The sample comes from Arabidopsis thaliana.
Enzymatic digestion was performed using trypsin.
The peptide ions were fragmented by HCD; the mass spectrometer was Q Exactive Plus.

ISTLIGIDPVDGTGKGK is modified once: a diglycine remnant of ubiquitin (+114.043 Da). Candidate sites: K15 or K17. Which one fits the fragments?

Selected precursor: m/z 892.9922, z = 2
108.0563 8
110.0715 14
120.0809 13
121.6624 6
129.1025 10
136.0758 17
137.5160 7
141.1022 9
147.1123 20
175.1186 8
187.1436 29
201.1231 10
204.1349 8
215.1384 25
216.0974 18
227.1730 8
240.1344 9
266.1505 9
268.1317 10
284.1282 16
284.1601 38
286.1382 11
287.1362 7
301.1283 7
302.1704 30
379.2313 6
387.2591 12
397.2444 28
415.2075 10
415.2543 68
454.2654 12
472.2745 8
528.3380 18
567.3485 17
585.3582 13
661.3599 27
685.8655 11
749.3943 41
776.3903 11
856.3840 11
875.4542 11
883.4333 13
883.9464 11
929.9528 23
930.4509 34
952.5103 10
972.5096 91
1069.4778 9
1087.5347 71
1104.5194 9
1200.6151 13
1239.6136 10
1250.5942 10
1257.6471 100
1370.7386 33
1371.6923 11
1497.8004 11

y(1) at 147.1123 and y(2) at 204.1349 can be matched with the modification on K15, but not with it on K17. ISTLIGIDPVDGTGK[GG]GK, modified at K15.

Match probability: 99%
Peak annotations: 1257.6471 = y(12); 972.5096 = y(9); 1087.5347 = y(10); 415.2543 = b(4); 284.1601 = b(3)-18; 302.1704 = b(3); 187.1436 = internal-TL-28; 397.2444 = b(4)-18; 661.3599 = y(6); 215.1384 = internal-TL; 147.1123 = y(1); 216.0974 = internal-GTG; 528.3380 = b(5); 567.3485 = b(6)-18; 1200.6151 = y(11); 585.3582 = b(6); 387.2591 = a(4); 776.3903 = y(7); 875.4542 = y(8); 286.1382 = internal-GID; 685.8655 = y(13)^2+; 201.1231 = b(2); 129.1025 = y(1)-18; 227.1730 = internal-LI; 204.1349 = y(2)